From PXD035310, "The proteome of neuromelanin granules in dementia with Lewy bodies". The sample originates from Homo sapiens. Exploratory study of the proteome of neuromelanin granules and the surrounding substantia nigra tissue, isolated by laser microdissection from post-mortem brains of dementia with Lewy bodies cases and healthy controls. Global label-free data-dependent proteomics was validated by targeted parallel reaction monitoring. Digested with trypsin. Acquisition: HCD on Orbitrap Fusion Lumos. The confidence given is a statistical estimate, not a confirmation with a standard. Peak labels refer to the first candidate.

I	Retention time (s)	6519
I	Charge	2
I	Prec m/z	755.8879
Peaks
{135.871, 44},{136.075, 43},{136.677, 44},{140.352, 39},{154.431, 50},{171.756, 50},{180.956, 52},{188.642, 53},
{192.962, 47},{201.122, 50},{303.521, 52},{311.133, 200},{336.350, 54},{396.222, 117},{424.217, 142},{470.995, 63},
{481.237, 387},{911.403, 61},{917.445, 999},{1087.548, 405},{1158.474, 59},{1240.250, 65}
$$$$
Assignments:
y(7) 917.45
y(9) +GI 1087.55
b(4) 311.13
b(5) +I 424.22
b(6) +G 481.24
a(5) 396.22
imm. Y 136.08
Top hit: [-17.0265]-QGAAIGIPYFTAYR
Chance of being right: 0.90
Calculated monoisotopic mass: 1509.7616 Da
Backbone bonds with an ion: 4 of 13
Order not fixed by the main ion series: Q1-A4, P8-R14